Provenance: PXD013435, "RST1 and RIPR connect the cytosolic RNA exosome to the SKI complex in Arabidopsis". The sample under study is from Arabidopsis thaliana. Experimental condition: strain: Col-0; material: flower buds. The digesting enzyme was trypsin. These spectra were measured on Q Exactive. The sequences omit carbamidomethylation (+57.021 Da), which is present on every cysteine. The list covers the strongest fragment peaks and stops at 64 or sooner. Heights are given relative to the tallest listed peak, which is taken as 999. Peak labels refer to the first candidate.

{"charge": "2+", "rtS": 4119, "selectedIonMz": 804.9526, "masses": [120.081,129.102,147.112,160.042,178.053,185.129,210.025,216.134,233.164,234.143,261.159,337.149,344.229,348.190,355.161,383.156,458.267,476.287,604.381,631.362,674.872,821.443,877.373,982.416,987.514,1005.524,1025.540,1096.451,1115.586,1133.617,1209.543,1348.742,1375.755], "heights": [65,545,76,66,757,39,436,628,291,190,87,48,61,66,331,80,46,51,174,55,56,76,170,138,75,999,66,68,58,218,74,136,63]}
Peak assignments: y9 = 1005.524, y2-H2O = 216.134, y1-H2O = 129.102, a2 = 233.164, b10 = 1133.617, y2 = 234.143, b5 = 604.381, y12 = 1348.742, b2 = 261.159, y1 = 147.112, y7 = 821.443, y9-H2O = 987.514, b3 = 348.190, F immonium = 120.081, b12 = 1375.755, internal-SKK = 344.229, y12^2 = 674.872, y11^2 = 631.362, b4 = 476.287
Sequence: FISKKPSPTFELSK
Reliability: 99%
Other possibilities: nothing close
Molecular formula: C76H121N17O21
Precursor mass error: -1.0 ppm
Explained intensity: 62%
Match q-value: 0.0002
Source protein: NAD(P)H-quinone oxidoreductase subunit H, chloroplastic (ndhH, P56753)
Neutral mass: 1607.891 Da
Order not shown by the fragments: F1-I2, P6-S7, P8-F10, E11-L12